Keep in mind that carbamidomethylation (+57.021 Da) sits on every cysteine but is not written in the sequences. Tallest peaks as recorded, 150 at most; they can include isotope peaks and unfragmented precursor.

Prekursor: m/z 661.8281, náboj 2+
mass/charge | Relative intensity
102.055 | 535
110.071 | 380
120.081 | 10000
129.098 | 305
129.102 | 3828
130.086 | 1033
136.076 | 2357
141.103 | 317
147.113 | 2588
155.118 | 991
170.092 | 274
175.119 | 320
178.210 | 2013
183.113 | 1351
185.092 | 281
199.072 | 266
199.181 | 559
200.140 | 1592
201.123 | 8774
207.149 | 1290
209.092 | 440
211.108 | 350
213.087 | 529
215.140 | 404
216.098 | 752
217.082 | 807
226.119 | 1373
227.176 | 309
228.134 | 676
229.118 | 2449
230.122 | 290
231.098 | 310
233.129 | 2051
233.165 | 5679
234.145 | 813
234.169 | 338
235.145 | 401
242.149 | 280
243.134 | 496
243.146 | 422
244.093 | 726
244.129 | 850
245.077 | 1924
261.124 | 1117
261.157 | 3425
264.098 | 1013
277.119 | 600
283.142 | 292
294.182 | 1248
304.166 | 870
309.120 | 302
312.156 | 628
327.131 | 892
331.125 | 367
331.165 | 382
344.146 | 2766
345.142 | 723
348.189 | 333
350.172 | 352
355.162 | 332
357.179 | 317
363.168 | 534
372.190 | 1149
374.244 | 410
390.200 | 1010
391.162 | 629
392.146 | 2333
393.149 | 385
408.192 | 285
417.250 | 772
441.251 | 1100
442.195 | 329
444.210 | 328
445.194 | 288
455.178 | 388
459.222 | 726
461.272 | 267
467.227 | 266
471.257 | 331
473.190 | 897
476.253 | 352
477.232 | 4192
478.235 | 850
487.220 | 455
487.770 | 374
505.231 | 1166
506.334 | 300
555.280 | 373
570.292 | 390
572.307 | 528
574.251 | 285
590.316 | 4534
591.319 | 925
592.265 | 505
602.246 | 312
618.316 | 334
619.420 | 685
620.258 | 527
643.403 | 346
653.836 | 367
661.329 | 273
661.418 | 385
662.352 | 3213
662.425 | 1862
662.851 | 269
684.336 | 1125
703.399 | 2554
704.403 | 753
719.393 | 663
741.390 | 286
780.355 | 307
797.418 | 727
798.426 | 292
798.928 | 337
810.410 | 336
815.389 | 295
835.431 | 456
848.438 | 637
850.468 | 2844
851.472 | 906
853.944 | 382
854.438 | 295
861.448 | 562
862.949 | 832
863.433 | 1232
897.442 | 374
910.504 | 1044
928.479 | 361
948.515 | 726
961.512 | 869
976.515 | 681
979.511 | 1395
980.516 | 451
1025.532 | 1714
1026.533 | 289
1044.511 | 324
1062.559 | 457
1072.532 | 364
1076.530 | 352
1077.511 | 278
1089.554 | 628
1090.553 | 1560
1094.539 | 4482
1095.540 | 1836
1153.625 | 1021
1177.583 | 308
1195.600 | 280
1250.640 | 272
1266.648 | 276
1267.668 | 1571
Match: N(+0.98)LDEFILSENK
Assignment confidence: 99%
Mods: deamidation on N1
Calculated monoisotopic mass: 1321.6402 Da
Precursor mass error: +1.1 ppm
Intensity explained: 54%
Bonds covered: 9 of 10
Neutral mass: 1321.642 Da
Residues the ladder does not order: N1-L2
Matched peaks: 120.08 = Imm-F | 201.12 = a2 | 590.32 = y5 | 1094.54 = y9 | 477.23 = y4 | 129.10 = y1-18 | 261.16 = y2 | 850.47 = y7 | 344.15 = b3 | 147.11 = y1 | 703.40 = y6 | 229.12 = b2 | 392.15 = internal DEF | 245.08 = internal DE | 1095.54 = y9 iso1 | 979.51 = y8 | 505.23 = internal LDEF | 372.19 = y3-18 | 130.09 = y1-17 | 390.20 = y3 | 591.32 = y5 iso1 | 851.47 = y7 iso1 | 473.19 = b4 | 244.13 = y2-17 | 478.24 = y4 iso1 | 217.08 = internal SE | 704.40 = y6 iso1 | 216.10 = internal EN-28 | 244.09 = internal EN | 459.22 = y4-18 | 277.12 = internal EF | 199.18 = internal IL-28 | 102.06 = Imm-E | 572.31 = y5-18 | 620.26 = b5 | 592.27 = a5 | 980.52 = y8 iso1 | 243.15 = y2-18 | 374.24 = internal FIL | 455.18 = b4-18 | 393.15 = internal DEF iso1 | 331.13 = internal SEN | 1076.53 = y9-18 | 211.11 = b2-18 | 444.21 = internal LSEN | 602.25 = b5-18 | 227.18 = internal IL | 230.12 = b2 iso1 | 445.19 = a4 | 1077.51 = y9-17 | 461.27 = internal FILS | 199.07 = internal SE-18

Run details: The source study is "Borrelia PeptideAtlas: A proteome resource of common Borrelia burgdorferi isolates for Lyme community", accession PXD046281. Species sampled: Borreliella burgdorferi. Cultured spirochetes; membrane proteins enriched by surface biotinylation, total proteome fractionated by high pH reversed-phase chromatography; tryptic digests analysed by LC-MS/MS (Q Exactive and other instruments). Recorded for this sample: run type: fraction series; strain: B31-5A4; extract: total proteome, high pH reversed-phase fractionation; fraction: fraction 10.